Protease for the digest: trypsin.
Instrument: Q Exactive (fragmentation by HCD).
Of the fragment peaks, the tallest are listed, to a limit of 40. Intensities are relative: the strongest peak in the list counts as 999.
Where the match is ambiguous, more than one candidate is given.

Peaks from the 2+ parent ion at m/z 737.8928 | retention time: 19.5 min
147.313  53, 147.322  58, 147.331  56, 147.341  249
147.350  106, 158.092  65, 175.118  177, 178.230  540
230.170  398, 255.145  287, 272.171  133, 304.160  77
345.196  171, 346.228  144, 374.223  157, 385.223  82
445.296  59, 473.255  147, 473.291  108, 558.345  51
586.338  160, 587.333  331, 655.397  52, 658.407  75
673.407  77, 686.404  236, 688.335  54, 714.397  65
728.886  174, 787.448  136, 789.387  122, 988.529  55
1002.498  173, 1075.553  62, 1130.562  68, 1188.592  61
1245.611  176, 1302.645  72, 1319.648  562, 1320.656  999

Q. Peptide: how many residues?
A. Residues: 12.

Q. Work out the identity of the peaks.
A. y1 = 175.12; y2 = 272.17; y6 = 688.34; y7 = 789.39; y9 = 1002.50; y11 = 1188.59; b2 = 374.22; b3 = 473.29; b4 = 587.33; b5 = 686.40; b6 = 787.45; b8 = 988.53; b9 = 1075.55; y1-NH3 = 158.09; y2-NH3 = 255.15; a2 = 346.23; a3 = 445.30; a5 = 658.41; parent-H2O 2+ = 728.89; tag ion = 230.17

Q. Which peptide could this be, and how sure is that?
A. [TMT6plex]-GSVNVTSNSQPR
Assignment confidence: 0.99
Could also be: -

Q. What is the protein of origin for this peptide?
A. Maestro heat-like repeat-containing protein family member 7 (Mroh7, A2RUW0), residues 252 to 263.

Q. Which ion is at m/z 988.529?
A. Peak at m/z 988.529, assigned b8: the first 8 residues (GSVNVTSN), charge 1+.

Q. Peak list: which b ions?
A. b2, b3, b4, b5, b6, b8 and b9.

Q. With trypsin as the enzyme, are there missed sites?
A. Missed sites: 0.